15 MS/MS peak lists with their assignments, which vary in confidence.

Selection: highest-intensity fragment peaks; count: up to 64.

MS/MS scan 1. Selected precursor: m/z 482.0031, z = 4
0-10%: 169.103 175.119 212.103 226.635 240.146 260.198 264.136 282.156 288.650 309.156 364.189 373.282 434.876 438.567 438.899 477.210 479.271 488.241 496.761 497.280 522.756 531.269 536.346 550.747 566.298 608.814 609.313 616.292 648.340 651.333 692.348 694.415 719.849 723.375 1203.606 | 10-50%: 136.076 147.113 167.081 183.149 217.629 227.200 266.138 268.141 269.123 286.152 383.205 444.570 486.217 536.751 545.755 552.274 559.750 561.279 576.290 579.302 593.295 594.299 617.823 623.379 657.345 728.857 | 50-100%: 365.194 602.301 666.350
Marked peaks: y11(2+) (666.350), b3-H2O (365.194), y11-H2O(2+) (657.345), b3 (383.205), b2-H2O (268.141), b5 (594.299), b5-H2O (576.290), y10(2+) (617.823), y9-H2O(2+) (552.274), b2 (286.152), y9(2+) (561.279), b2-NH3 (269.123), y5 (623.379), b9(2+) (559.750), y1 (147.113), imm(Y) (136.076), b8(2+) (486.217), y6 (694.415), int PPN (309.156), y2 (260.198), y10-NH3(2+) (609.313), y3 (373.282), b9-H2O(2+) (550.747), y10-H2O(2+) (608.814), int PN (212.103), b10(2+) (616.292), b5-H2O(2+) (288.650), y4 (536.346), y12(2+) (723.375), int SYL (364.189), b8-H2O(2+) (477.210)
Proposed peptide: ERPPNPIEFLASYLLK plus a calcium ion in place of two protons (+37.947 Da), site not determined [90%]
Protein's organism: Homo sapiens

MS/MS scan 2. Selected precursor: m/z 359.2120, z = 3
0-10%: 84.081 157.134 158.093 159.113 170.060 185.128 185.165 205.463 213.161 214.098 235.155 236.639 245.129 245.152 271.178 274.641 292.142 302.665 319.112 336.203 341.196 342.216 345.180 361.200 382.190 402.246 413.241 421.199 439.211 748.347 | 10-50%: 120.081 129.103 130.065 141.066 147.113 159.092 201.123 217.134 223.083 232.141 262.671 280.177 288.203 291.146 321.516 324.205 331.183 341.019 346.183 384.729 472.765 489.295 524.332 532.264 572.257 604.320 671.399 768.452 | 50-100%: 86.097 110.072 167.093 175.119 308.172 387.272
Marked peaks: y1 (175.119), imm(L/I) (86.097), b2 (308.172), y3 (387.272), imm(H) (110.072), y4 (524.332), y2 (288.203), y4(2+) (262.671), y6(2+) (384.729), y5 (671.399), int PF-CO (217.134), y6 (768.452), a2 (280.177), imm(F) (120.081), int VI-CO (185.165), y5(2+) (336.203), y1-NH3 (158.093), y2-NH3 (271.178), int HPF (382.190), b5(2+) (345.180), int VI (213.161), int PF (245.129)
Proposed peptide: (+57.02)-LHPFHVIR [70%]

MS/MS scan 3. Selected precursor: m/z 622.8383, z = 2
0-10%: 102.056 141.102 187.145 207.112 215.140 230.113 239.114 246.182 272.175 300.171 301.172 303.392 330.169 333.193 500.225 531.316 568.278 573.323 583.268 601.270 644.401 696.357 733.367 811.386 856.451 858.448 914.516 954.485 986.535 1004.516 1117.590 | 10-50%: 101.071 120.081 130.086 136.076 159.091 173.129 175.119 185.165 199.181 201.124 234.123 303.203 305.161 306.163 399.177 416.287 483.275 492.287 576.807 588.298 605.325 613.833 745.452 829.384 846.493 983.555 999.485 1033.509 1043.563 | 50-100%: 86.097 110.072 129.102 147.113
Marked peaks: imm(L/I) (86.097), imm(H) (110.072), y1-H2O (129.102), y1 (147.113), a2 (234.123), y8 (846.493), imm(F) (120.081), y4 (416.287), y1-NH3 (130.086), b7 (829.384), y9-H2O(2+) (483.275), y9 (983.555), b9 (999.485), y7 (745.452), y9(2+) (492.287), y3 (303.203), b3 (399.177), parent-H2O(2+) (613.833), b5-H2O (583.268), b7-H2O (811.386), b4 (500.225), y2 (246.182), int HT (239.114), int TI-CO (187.145), b6-H2O (696.357), int TI (215.140), int TID (330.169), y5 (531.316), b5 (601.270), y6 (644.401)
Proposed peptide: (+57.02)-GFHTTIDIGVK [70%]

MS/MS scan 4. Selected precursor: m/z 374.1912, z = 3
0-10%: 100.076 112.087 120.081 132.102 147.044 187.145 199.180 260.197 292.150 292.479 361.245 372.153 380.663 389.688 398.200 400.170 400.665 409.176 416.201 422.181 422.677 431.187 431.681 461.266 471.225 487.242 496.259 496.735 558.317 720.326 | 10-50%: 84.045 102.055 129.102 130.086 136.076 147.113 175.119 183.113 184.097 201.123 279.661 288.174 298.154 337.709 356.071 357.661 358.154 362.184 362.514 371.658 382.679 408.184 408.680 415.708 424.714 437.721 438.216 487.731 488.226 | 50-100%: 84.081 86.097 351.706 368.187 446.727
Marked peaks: parent-H2O(3+) (368.187), imm(L/I) (86.097), imm(K-NH3) (84.081), y8(2+) (446.727), y8-H2O(2+) (437.721), y8-NH3(2+) (438.216), y1-H2O (129.102), a2 (201.123), y1 (147.113), y1-NH3 (130.086), y8(3+) (298.154), imm(E-H2O) (84.045), a1 (102.055), y2 (260.197), y7(2+) (398.200), y9(2+) (496.259), y3 (361.245), y7-NH3(2+) (389.688)
Proposed peptide: EVPAVPETLK with a calcium ion in place of two protons (+37.947 Da) (unlocalised) [90%]
Protein's organism: Homo sapiens

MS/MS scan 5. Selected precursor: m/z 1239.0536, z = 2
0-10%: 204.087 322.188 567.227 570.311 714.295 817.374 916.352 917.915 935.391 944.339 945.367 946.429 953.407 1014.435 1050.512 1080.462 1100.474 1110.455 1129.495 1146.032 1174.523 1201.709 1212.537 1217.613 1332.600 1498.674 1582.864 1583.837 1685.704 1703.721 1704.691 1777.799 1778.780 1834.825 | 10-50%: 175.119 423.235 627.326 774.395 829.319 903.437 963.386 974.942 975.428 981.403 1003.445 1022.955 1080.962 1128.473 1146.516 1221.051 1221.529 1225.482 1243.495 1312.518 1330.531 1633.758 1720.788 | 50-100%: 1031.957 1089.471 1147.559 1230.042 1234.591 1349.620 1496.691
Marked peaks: y20(2+) (1031.957), y10 (1234.591), parent-H2O(2+) (1230.042), y9 (1147.559), y11 (1349.620), y12 (1496.691), y21(2+) (1089.471), y6 (774.395), y5 (627.326), b14 (1243.495), y13 (1633.758), y1 (175.119), b12 (981.403), y19(2+) (1003.445), y7 (903.437), b14-H2O (1225.482), b15 (1330.531), y21-NH3(2+) (1080.962), b15-H2O (1312.518), y3 (423.235), b12-H2O (963.386), b13 (1128.473), y20-H2O(2+) (1022.955), y14 (1720.788), y18(2+) (974.942), y13(2+) (817.374), y2 (322.188), y23(2+) (1174.523), y17(2+) (946.429), y15 (1777.799), y16 (1834.825), y21-H2O(2+) (1080.462), y8 (1050.512), b13-H2O (1110.455), a13 (1100.474), a12 (953.407), y11-NH3 (1332.600), b16(2+) (714.295), y16(2+) (917.915)
Proposed peptide: EGLN(+0.98)GGGGGGSHFDSPFEFGFTFR [99%]
Calculated monoisotopic mass: 2476.0720 Da | Precursor mass error: +8.3 ppm | Bonds covered: 21 of 23 | Protein's organism: Homo sapiens | Stretches of unproven order: G2-L3, G20-F21

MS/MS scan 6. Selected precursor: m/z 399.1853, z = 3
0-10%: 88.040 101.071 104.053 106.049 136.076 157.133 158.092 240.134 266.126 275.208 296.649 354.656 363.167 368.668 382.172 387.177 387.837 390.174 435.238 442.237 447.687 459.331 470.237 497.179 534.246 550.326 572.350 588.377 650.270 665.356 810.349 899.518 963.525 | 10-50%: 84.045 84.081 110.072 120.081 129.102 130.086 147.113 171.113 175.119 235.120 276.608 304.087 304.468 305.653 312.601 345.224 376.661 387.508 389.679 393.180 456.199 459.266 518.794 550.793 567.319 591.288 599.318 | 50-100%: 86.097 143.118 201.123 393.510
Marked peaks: imm(L/I) (86.097), parent-NH3(3+) (393.510), y8(3+) (304.468), parent-H2O(3+) (393.180), y1 (175.119), y4 (459.266), y8(2+) (456.199), imm(Q-NH3) (84.045), y3 (345.224), y10(2+) (534.246), a1 (101.071), y5 (572.350), y4-NH3 (442.237), imm(D) (88.040), y8-NH3(2+) (447.687), a2 (158.092)
Proposed peptide: QGVDADINGLR and a calcium ion in place of two protons (+37.947 Da), position not fixed by the fragments [75%]

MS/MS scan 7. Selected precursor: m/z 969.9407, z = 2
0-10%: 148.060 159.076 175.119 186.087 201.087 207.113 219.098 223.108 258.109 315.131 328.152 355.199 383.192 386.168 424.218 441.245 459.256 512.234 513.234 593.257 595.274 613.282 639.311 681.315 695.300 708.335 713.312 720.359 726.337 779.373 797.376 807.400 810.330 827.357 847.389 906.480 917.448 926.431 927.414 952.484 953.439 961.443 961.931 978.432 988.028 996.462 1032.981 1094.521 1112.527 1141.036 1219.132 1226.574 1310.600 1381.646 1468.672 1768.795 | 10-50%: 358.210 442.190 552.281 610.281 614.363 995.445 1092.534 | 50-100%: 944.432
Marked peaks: y9 (944.432), b10 (995.445), int PPTQQ (552.281), int PTENPA (610.281), y9-H2O (926.431), b3 (315.131), b8 (827.357), b4 (386.168), y11 (1112.527), int PPTQQS (639.311), y9-NH3 (927.414), b8-NH3 (810.330), b10-NH3 (978.432), b7 (713.312), y8 (847.389), y2 (219.098), b2 (186.087), y1 (148.060), int GEA (258.109), y11-H2O (1094.521), int PPTQ (424.218), b7-H2O (695.300), int PTE (328.152), int SA (159.076), y2-H2O (201.087), y12 (1226.574)
Proposed peptide: (+57.02)-AGEAPTENPAPPTQQSSAE [65%]

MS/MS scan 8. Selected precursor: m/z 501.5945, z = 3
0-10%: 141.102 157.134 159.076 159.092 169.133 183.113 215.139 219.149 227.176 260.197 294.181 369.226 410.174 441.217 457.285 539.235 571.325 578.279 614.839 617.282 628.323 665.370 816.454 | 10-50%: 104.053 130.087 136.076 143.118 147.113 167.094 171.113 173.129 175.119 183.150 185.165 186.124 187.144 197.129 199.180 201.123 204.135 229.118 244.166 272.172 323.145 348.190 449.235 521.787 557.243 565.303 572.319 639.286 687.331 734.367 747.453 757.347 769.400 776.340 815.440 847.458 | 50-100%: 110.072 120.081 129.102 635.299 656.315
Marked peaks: y1-H2O (129.102), y7 (635.299), b5 (656.315), imm(F) (120.081), imm(H) (110.072), b6 (769.400), y1 (147.113), y8 (734.367), b4 (557.243), y5 (449.235), y1-NH3 (130.087), a1 (167.094), y2 (204.135), y2-H2O (186.124), b2 (323.145), y9 (847.458), b5-NH3 (639.286), y4 (348.190), b4-H2O (539.235), y6 (578.279), a5 (628.323), int TG (159.076), b3 (410.174)
Proposed peptide: (+57.02)-HQSFVLVGETGSGK [75%]

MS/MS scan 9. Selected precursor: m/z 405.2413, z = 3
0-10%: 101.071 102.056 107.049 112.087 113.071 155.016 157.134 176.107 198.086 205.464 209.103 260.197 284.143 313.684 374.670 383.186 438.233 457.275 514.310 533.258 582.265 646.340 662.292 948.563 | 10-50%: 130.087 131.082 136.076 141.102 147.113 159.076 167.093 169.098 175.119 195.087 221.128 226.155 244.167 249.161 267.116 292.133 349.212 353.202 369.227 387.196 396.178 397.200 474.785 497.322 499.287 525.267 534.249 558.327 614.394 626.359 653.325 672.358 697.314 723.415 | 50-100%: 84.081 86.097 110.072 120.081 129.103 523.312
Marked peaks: y1-H2O (129.103), imm(K-NH3) (84.081), y9(2+) (523.312), y1 (147.113), a2 (141.102), y6 (723.415), y6-H2O(2+) (353.202), y1-NH3 (130.087), y4(2+) (249.161), y9(3+) (349.212), b2 (169.098), y4 (497.322), y5 (626.359), y8(2+) (474.785), y2-H2O (226.155), y2 (244.167), y5(2+) (313.684), y8 (948.563), imm(E) (102.056), imm(R-NH3) (112.087), y9-H2O(2+) (514.310)
Proposed peptide: PAPPKPEPRPK [99%]
Calculated monoisotopic mass: 1212.6979 Da | Precursor mass error: +3.4 ppm | Bonds covered: 7 of 10 | Protein's organism: Homo sapiens | Stretches of unproven order: P1-A2, P4-K5, P8-R9

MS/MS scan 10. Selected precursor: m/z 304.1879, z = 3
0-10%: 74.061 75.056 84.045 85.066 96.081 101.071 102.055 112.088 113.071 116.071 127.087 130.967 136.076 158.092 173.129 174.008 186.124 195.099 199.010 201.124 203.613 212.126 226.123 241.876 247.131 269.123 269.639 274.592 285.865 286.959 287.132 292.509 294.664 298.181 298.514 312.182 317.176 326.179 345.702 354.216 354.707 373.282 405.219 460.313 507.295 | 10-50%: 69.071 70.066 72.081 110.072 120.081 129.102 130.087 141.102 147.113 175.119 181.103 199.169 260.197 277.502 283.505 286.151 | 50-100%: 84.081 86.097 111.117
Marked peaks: imm(K-NH3) (84.081), imm(L/I) (86.097), y1-H2O (129.102), y1 (147.113), imm(V) (72.081), y1-NH3 (130.087), imm(F) (120.081), y2 (260.197), y1(2+) (74.061), y4 (460.313), parent-NH3(3+) (298.514), y3 (373.282), parent-H2O(3+) (298.181)
Proposed peptide: GFVFSLIK [55%] / (+57.02)-KQHSLLK [5%]

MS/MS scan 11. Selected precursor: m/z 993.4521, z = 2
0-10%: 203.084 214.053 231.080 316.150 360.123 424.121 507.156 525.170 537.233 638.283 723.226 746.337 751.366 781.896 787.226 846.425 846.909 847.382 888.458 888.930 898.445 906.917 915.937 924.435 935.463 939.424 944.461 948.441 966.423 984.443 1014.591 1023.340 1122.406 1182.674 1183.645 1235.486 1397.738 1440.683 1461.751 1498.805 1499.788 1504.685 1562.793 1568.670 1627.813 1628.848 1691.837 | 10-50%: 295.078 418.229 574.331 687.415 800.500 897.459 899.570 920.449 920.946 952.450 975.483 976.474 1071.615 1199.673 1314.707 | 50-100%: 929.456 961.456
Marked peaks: parent-CH4SO(2+) (961.456), y5 (574.331), y10 (1071.615), y11 (1199.673), y7 (800.500), y8 (899.570), y4 (418.229), y6 (687.415), y12 (1314.707), b2 (295.078), y14 (1562.793), b6 (787.226), y13-CH4SO (1397.738), b3 (424.121), b4 (525.170), parent-H2O(2+) (984.443), y13 (1461.751), y15 (1691.837), b13-CH4SO (1504.685), y15(2+) (846.425), y9 (1014.591), y14(2+) (781.896), b9-CH4SO (1023.340), b13 (1568.670), b10-CH4SO (1122.406), b11-CH4SO (1235.486), b4-H2O (507.156)
Proposed peptide: MM(+31.99)ETM(+15.99)DQGDVIIRPSSK [55%] / M(+31.99)METM(+15.99)DQGDVIIRPSSK [35%]
Protein's organism: Homo sapiens

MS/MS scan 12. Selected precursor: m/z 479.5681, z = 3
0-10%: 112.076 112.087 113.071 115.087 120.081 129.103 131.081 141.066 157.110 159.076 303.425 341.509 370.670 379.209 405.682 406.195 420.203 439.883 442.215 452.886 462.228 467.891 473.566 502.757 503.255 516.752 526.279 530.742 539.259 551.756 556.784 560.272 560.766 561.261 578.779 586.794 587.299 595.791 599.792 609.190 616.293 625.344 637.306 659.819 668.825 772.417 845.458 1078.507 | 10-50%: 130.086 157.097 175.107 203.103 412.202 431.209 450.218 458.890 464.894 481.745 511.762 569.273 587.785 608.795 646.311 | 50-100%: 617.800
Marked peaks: none made
Proposed peptide: unidentified

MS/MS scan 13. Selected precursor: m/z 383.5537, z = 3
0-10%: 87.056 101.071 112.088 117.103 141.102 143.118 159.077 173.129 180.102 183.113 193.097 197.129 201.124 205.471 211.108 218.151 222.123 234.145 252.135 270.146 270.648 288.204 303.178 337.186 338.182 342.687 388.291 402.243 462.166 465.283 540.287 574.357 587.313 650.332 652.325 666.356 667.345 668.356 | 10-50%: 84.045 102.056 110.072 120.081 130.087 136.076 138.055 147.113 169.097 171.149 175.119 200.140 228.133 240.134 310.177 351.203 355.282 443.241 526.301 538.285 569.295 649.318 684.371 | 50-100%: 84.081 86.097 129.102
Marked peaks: y1-H2O (129.102), imm(K-NH3) (84.081), y1 (147.113), y7 (684.371), y6-H2O (569.295), y1-NH3 (130.087), imm(Q-NH3) (84.045), y11(2+) (526.301), y11(3+) (351.203), y2-H2O (200.140), b7(2+) (310.177), int PAA (240.134), y6 (587.313), y7-H2O (666.356), y7(2+) (342.687), y2-NH3 (201.124), b4 (337.186), b5 (465.283), y7-NH3 (667.345), y2 (218.151), imm(Q) (101.071)
Proposed peptide: PPAAKPGSPQAK [99%]
Calculated monoisotopic mass: 1147.6350 Da | Precursor mass error: +3.7 ppm | Bonds covered: 7 of 11 | Protein's organism: Homo sapiens | Stretches of unproven order: P2-A4, S8-Q10

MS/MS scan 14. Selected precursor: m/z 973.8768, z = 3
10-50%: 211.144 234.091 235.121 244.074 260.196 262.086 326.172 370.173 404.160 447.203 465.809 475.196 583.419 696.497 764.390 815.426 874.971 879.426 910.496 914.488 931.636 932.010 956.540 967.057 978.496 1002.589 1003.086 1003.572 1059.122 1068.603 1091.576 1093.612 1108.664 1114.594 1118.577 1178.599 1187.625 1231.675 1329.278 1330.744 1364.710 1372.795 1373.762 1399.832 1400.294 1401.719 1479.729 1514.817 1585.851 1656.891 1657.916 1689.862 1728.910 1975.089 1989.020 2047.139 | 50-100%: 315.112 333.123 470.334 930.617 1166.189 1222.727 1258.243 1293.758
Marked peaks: y4 (470.334), b3 (333.123), y21(2+) (1222.727), y8 (930.617), y22(2+) (1258.243), y20(2+) (1166.189), b3-H2O (315.112), y23(2+) (1293.758), y24(2+) (1329.278), b2 (262.086), b4 (404.160), y17(2+) iso1 (1003.086), y5 (583.419), y18(2+) (1059.122), y19(2+) (1108.664), y17(2+) (1002.589), int PH (235.121), int LP (211.144), a2 (234.091), b5 (475.196), y25(2+) (1372.795), y8(2+) (465.809), y16(2+) (967.057), b18 (1989.020), b2-H2O (244.074), y2 (260.196), y6 (696.497), a5 (447.203)
Proposed peptide: C(+71.04)SAAALDVLANVYRDELLPHILPLLK via the M+1 peak [99%]
Calculated monoisotopic mass: 2917.6099 Da | Bonds covered: 15 of 25 | Protein's organism: Homo sapiens | Stretches of unproven order: N11-L18, P19-H20, P23-L24, L25-K26

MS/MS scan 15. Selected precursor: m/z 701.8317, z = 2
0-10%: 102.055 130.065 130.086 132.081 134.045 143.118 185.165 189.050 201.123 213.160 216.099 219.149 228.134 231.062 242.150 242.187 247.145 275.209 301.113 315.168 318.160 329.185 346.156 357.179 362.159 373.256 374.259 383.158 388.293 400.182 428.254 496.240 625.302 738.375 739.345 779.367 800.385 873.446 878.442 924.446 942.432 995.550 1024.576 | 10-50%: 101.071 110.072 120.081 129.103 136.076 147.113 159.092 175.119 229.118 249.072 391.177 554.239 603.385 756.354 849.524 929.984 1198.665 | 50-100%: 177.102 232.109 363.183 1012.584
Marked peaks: imm(W) (159.092), y2 (249.072), a1 (101.071), b7 (756.354), y1 (134.045), a2 (216.099), y2-H2O (231.062), b8 (942.432), b4-NH3 (383.158), b5-NH3 (496.240), b4 (400.182), y3 (362.159), b3 (301.113)
Proposed peptide: QDGVLQDWVIDD [90%]
Calculated monoisotopic mass: 1401.6412 Da | Precursor mass error: +5.4 ppm | Bonds covered: 7 of 11 | Protein's organism: Homo sapiens | Stretches of unproven order: Q1-G3, L5-D7

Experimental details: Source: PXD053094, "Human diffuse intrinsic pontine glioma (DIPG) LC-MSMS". The sample was sourced from Homo sapiens. Experimental condition: material: anti-Flag immunoprecipitate from whole-cell lysate; extract: Flag affinity pull-down, SDS-PAGE gel bands. Proteolytic enzyme: trypsin. Instrument used: Q Exactive HF. Fragmentation used: HCD.